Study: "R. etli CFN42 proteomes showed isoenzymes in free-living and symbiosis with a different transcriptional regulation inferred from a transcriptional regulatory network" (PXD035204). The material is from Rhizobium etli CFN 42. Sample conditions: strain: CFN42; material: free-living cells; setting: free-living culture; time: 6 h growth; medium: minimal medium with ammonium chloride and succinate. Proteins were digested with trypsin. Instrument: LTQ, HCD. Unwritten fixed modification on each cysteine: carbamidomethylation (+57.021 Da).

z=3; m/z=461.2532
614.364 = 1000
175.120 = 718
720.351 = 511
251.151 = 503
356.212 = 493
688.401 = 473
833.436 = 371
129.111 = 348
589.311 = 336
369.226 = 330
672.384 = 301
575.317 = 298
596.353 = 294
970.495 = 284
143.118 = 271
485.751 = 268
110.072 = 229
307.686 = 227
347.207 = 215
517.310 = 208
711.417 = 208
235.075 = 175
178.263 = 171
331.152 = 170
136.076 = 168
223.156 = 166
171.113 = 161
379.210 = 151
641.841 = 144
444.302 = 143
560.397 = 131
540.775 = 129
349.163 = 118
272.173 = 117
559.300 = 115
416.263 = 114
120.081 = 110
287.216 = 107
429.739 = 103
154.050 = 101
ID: VAIQHLMGYPPR (prob. 99%)
Formula: C63H100N18O15S
Mass error: +3.0 ppm
Intensity explained: 39%
Bond coverage: 9 of 11
Source protein: Magnesium transporter MgtE (mgtE, Q2KAL9)
Location: 114-125
Organism: Rhizobium etli
Neutral mass: 1380.738 Da
Explained peaks: 110.07 -> imm H, 136.08 -> imm Y, 143.12 -> a2, 171.11 -> b2, 175.12 -> y1, 272.17 -> y2, 369.23 -> y3, 379.21 -> internal IQH, 485.75 -> y8^2+, 589.31 -> y5, 641.84 -> y11^2+, 720.35 -> y6, 833.44 -> y7, 970.50 -> y8
Looks chimeric with: NPHLPLPPTAVAR (3+, m/z 461.60): 349.16 -> b3, 416.26 -> y4, 517.31 -> y5, 559.30 -> b5, 614.36 -> y6, 672.38 -> b6, 711.42 -> y7